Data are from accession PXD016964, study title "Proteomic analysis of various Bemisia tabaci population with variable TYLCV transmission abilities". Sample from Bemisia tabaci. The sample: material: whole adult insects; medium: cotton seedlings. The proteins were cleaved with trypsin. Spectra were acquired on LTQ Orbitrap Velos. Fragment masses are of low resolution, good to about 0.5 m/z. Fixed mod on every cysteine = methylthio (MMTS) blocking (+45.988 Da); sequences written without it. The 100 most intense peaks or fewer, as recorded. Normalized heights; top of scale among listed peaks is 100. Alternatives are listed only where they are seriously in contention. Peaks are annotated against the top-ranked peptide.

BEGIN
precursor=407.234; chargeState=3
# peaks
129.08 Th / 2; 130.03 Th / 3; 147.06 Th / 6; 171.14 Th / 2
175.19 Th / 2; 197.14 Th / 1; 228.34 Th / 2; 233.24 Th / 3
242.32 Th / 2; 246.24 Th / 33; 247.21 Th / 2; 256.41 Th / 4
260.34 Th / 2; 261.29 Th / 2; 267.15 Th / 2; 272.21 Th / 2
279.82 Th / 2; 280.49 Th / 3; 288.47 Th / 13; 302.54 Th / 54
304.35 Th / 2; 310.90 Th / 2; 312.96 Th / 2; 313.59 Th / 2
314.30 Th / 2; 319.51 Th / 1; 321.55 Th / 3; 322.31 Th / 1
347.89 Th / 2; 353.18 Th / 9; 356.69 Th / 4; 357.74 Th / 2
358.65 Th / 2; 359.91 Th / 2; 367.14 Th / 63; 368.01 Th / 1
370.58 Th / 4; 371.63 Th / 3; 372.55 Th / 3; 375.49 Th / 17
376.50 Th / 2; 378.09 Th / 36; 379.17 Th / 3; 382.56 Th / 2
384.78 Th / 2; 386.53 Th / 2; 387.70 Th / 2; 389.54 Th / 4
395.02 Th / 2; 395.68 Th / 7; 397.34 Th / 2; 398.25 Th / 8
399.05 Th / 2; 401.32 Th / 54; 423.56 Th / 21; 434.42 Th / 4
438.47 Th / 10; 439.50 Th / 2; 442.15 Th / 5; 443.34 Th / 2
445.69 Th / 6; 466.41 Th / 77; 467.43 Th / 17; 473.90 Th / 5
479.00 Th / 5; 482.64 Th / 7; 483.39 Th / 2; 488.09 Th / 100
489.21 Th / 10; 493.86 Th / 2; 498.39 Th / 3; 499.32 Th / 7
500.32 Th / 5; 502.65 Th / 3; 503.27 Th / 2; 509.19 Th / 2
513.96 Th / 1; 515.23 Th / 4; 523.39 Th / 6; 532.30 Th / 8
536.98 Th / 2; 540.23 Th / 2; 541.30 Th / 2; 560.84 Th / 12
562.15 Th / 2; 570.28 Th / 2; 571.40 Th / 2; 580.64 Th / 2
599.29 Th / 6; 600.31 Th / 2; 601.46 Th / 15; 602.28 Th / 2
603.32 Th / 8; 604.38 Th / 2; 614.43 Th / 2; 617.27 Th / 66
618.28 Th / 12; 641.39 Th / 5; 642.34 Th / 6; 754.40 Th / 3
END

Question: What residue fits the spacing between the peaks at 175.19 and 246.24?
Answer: The step is 71.05; alanine (A) has residue mass 71.04 and matches it.

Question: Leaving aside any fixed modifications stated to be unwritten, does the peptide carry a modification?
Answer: No reportable modification.

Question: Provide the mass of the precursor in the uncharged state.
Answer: That works out to 1218.680 Da: (m/z − 1.00728) × 3.

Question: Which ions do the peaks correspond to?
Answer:
ion	m/z
y1	175.19
y2	246.24
b5++	302.54
b3	353.18
b6++	367.14
y6++	378.09
precursor-H2O+++	401.32
b7++	423.56
b4	466.41
b4 isotope	467.43
y4 or b8++	488.09
y9++	532.30
b5	603.32
b5 isotope	604.38
y5	617.27
y5 isotope	618.28
y6	754.40

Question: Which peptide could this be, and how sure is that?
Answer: RVPIHELEAR (prob. 0.99)

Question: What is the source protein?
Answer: Mitochondrial-processing peptidase subunit beta (BEMITA_LOCUS2702, A0A9P0C9D3), residues 420 to 429.